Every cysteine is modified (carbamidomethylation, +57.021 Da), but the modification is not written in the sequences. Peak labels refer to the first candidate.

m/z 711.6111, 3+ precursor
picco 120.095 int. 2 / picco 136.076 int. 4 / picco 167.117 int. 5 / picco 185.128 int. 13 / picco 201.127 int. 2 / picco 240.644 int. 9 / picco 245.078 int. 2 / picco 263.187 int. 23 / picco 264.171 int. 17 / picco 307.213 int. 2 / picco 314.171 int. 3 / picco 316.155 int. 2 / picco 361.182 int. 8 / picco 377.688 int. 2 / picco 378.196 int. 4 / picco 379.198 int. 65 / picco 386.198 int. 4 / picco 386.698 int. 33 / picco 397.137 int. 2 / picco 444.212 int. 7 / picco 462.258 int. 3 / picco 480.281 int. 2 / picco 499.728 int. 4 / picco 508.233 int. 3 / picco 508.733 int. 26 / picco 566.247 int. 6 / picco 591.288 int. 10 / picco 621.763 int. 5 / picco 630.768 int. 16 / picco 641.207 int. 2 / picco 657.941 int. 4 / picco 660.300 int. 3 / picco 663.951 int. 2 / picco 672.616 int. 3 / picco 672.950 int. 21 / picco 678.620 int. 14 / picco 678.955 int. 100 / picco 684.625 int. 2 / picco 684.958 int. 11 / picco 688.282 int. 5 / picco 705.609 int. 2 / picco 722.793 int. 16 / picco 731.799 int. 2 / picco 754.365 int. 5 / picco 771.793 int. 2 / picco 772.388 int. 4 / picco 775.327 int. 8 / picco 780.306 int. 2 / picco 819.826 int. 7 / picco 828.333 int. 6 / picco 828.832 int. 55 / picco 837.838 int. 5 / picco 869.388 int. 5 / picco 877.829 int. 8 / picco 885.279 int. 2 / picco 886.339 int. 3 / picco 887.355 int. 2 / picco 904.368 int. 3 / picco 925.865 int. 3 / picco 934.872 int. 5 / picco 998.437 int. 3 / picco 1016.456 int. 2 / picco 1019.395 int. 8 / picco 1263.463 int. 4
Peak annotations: 185.128 [y1 +R(+10.01)] | 314.171 [y2 +E] | 480.281 [y3 +R(+10.01)] | 240.644 [y3(2+)] | 772.388 [y5 +YE] | 386.698 [y5(2+)] | 444.212 [y6(2+) +D] | 1016.456 [y7 +E] | 508.733 [y7(2+)] | 566.247 [y8(2+) +D] | 630.768 [y9(2+) +E] | 688.282 [y10(2+) +D] | 877.829 [y13(2+) +PDS(+79.97)] | 264.171 [b2 +R(+10.01)P] | 379.198 [b3 +D] | 167.117 [y1-H2O] | 499.728 [y7-H2O(2+)] | 621.763 [y9-H2O(2+)] | 722.793 [y11-H3PO4(2+)] | 780.306 [y12-H3PO4(2+)] | 828.832 [y13-H3PO4(2+)] | 886.339 [y14-H3PO4(2+)] | 934.872 [y15-H3PO4(2+)] | 660.300 [b6-H3PO4] | 775.327 [b7-H3PO4] | 904.368 [b8-H3PO4] | 1019.395 [b9-H3PO4] | 1263.463 [b11-H3PO4] | 925.865 [b15-H3PO4(2+)] | 678.955 [parent-H3PO4(3+)] | 705.609 [parent-H2O(3+)] | 245.078 [int(DE)] | 136.076 [immonium Y]
Proposed peptide: R(+10.01)PDPDS(+79.97)DEDEDYER(+10.01)ER(+10.01)
How sure: firm, 99%
Close rivals: none found
Modified residues: a heavy SILAC label on R1, phosphorylation on S6, a heavy SILAC label on R14 and a heavy SILAC label on R16 | Monoisotopic mass: 2131.8110 Da | Precursor mass error: +0.2 ppm | Bonds covered: 11 of 15 | Taxon: Homo sapiens | Observed mass: 2131.811 Da

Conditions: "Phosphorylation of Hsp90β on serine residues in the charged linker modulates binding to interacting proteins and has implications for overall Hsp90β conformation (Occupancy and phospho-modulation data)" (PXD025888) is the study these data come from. The origin of the sample is Homo sapiens. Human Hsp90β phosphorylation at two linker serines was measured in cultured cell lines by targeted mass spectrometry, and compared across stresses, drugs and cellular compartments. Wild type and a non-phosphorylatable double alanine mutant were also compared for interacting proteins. The instrument used was Orbitrap Fusion.